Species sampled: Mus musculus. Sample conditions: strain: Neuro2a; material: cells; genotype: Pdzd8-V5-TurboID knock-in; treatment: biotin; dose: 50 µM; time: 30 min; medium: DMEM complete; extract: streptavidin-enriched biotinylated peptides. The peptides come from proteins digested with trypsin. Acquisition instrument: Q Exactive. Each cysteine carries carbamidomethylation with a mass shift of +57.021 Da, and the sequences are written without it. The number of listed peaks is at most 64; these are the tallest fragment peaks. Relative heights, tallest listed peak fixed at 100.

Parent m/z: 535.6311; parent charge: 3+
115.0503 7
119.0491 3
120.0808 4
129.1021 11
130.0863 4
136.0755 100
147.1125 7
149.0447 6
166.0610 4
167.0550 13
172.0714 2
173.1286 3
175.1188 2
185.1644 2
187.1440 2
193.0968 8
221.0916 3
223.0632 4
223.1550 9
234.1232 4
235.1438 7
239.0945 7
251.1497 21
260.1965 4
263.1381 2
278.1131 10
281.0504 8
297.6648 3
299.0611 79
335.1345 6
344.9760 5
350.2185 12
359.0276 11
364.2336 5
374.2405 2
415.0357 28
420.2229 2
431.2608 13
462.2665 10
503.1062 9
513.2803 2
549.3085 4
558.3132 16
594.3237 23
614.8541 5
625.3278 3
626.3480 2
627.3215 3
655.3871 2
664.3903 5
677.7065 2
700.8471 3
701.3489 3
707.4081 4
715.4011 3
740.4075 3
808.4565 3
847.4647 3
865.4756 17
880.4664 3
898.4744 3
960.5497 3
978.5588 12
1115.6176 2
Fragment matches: 147.1125 y1, 260.1965 y2, 374.2405 y3, 431.2608 y4, 594.3237 y5, 297.6648 y5(2+), 707.4081 y6, 808.4565 y7, 865.4756 y8, 978.5588 y9, 1115.6176 y10, 558.3132 y10(2+), 614.8541 y11(2+), 664.3903 y12(2+), 115.0503 b2, 278.1131 b3, 627.3215 b6, 740.4075 b7, 898.4744 b9, 129.1021 y1-H2O, 130.0863 y1-NH3, 847.4647 y8-H2O, 960.5497 y9-H2O, 549.3085 y10-H2O(2+), 655.3871 y12-H2O(2+), 880.4664 b9-H2O, 172.0714 internal GN, 193.0968 internal GY-CO, 221.0916 internal GY, 223.1550 internal LH-CO, 235.1438 internal YV-CO, 251.1497 internal LH, 263.1381 internal YV, 335.1345 internal YGN, 350.2185 internal VLH, 364.2336 internal LHI, 513.2803 internal YVLH, 136.0755 Imm-Y
Peptide: GGYVLHIGTIYGNLK [0.99]
Mods: none | Formula: C75H117N19O20 | Calculated monoisotopic mass: 1603.8722 Da | Precursor mass error: -0.5 ppm | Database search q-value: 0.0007 | Protein: Alanine--tRNA ligase, cytoplasmic (Aars1, Q8BGQ7) | Residues: 570-584 | Species: Mus musculus | Measured neutral mass: 1603.871 Da | Order not shown by the fragments: none